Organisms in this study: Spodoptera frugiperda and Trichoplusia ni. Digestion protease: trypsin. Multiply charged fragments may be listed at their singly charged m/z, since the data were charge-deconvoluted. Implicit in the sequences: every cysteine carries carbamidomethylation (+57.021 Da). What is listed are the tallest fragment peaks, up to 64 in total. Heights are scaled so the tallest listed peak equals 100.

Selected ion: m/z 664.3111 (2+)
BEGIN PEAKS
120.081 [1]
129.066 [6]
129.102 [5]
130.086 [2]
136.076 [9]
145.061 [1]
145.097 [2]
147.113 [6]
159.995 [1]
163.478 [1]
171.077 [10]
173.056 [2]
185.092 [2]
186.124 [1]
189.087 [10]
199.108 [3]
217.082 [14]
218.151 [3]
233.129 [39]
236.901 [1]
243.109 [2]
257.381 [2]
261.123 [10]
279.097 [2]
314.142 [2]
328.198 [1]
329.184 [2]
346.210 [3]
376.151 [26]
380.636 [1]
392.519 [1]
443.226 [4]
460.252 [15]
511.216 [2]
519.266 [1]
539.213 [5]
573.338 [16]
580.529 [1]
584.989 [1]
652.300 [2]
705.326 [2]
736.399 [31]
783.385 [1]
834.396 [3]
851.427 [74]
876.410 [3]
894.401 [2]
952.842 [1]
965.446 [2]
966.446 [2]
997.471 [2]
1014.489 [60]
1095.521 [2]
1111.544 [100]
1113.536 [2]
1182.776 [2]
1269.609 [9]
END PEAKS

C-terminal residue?
Residue: lysine (K).

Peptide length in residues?
It contains 11 residues.

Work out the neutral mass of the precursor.
1326.608 Da, the result of (m/z minus 1.00728) times 2.

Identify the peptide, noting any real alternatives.
TDPYDYLNQAK, 99%

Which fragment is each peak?
129.102 y1-H2O+ | 130.086 y1-NH3+ | 136.076 Y immonium | 147.113 y1+ | 189.087 a2+ | 217.082 b2+ | 218.151 y2+ | 233.129 internal PY-CO | 243.109 internal NQ | 261.123 internal PY | 279.097 internal YD | 328.198 y3-H2O+ | 329.184 y3-NH3+ | 346.210 y3+ | 376.151 internal DPY | 443.226 y4-NH3+ | 460.252 y4+ | 539.213 internal PYDY | 573.338 y5+ | 652.300 internal PYDYL | 736.399 y6+ | 834.396 y7-NH3+ | 851.427 y7+ | 997.471 y8-NH3+ | 1014.489 y8+ | 1111.544 y9+

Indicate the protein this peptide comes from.
Uncharacterized protein LOC113501910 isoform X1 (LOC113501910, A0A7E5WED3, Trichoplusia ni), residues 321 to 331.

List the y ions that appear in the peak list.
y1, y2, y3, y4, y5, y6, y7, y8 and y9.

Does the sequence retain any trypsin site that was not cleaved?
No missed cleavages.